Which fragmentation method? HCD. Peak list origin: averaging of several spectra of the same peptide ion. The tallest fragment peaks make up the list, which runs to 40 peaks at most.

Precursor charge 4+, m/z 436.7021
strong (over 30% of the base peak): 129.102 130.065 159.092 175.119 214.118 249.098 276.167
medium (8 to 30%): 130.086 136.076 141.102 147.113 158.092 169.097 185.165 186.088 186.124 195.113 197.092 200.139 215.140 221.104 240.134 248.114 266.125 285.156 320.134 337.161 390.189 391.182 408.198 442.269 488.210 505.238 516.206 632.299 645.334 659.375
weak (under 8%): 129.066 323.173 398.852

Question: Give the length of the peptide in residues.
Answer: Its length is 14 residues.

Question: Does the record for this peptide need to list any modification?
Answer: No modification to report.

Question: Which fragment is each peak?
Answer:
| m/z | ion |
|---|---|
| 175.119 | y(1) |
| 276.167 | y(2) |
| 505.238 | y(4) |
| 266.125 | b(2) |
| 337.161 | b(3) |
| 408.198 | b(4) |
| 158.092 | y(1)-17 |
| 488.210 | y(4)-17 |
| 248.114 | b(2)-18 |
| 249.098 | b(2)-17 |
| 320.134 | b(3)-17 |
| 390.189 | b(4)-18 |
| 159.092 | W immonium |

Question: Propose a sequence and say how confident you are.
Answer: QHAAMEKEQWNDTR
Chance of being right: 99%

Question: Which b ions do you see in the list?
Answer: b2, b3 and b4.

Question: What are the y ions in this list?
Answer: y1, y2 and y4.

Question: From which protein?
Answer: UPF0482 protein YnfB (ynfB, P76170), residues 45 to 58.